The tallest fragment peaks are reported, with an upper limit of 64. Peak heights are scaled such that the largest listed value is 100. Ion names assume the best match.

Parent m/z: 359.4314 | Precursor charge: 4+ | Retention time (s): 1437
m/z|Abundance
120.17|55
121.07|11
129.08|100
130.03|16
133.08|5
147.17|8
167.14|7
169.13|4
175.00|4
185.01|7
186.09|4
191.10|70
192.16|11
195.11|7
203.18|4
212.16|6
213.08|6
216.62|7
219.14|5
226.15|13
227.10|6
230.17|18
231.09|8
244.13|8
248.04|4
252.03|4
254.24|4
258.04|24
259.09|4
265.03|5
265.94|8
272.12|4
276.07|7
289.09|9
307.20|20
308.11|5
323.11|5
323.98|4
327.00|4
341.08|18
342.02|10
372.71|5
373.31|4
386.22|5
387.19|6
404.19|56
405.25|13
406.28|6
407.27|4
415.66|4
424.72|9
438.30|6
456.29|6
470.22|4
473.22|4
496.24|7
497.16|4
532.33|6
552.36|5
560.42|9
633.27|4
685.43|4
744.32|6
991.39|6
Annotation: 147.17 = y1 | 307.20 = y2 | 404.19 = y3 | 532.33 = y4 | 633.27 = y5 | 991.39 = y8 | 496.24 = y8²⁺ | 560.42 = y9²⁺ | 219.14 = b2 | 129.08 = y1-H2O | 289.09 = y2-H2O | 386.22 = y3-H2O | 387.19 = y3-NH3 | 191.10 = a2 | 120.17 = Imm-F | 405.25 = y3+i
First choice: AFPKDDQTKPC(cam)K [very strong]
Precursor mass error: -0.6 ppm | Intensity explained: 53% | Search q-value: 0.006 | Order not fixed by the main ion series: A1-F2, D5-Q7

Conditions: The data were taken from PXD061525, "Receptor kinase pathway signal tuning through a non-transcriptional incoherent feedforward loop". Sample organism: Arabidopsis thaliana. Sample conditions: treatment: mock; material: seedlings; time: 2 h treatment; extract: anti-GFP immunoprecipitate, MAKR5 gel band 60-100 kDa. The peptides come from proteins digested with trypsin. Spectra were acquired on Orbitrap Fusion. Expect fragment mass errors of up to 0.5 m/z.